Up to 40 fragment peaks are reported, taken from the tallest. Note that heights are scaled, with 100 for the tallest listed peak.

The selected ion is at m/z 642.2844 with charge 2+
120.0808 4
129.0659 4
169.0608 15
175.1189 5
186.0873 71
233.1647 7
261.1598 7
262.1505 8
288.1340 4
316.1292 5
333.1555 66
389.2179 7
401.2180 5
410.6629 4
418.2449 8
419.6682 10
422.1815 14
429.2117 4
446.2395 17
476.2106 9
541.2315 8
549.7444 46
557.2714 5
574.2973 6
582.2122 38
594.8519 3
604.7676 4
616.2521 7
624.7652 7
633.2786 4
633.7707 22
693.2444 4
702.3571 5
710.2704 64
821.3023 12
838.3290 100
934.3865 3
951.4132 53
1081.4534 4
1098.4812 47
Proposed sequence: GQFLQQC(cam)C(cam)SR, 99%
Mass error: -0.3 ppm | Share of listed intensity explained: 96% | Order taken from the database: G1-Q2
Assignments:
y(1) 175.1189
y(2) 262.1505
y(3) 422.1815
y(4) 582.2122
y(5) 710.2704
y(6) 838.3290
y(6)(2+) 419.6682
y(7) 951.4132
y(7)(2+) 476.2106
y(8) 1098.4812
y(8)(2+) 549.7444
b(2) 186.0873
b(3) 333.1555
b(4) 446.2395
b(5) 574.2973
b(6) 702.3571
y(5)-NH3 693.2444
y(6)-NH3 821.3023
y(6)-H2O(2+) 410.6629
y(7)-NH3 934.3865
y(8)-NH3 1081.4534
y(8)-NH3(2+) 541.2315
y(9)-H2O(2+) 604.7676
b(2)-NH3 169.0608
b(3)-NH3 316.1292
b(4)-NH3 429.2117
b(5)-NH3 557.2714
a(4) 418.2449
precursor-H2O(2+) 633.2786
precursor-NH3(2+) 633.7707
internal FL-CO 233.1647
internal FL 261.1598
internal QFL 389.2179
F immonium 120.0808

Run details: Sample details: run type: standard. MS2 fragmentation method: HCD. Material: synthetic peptides.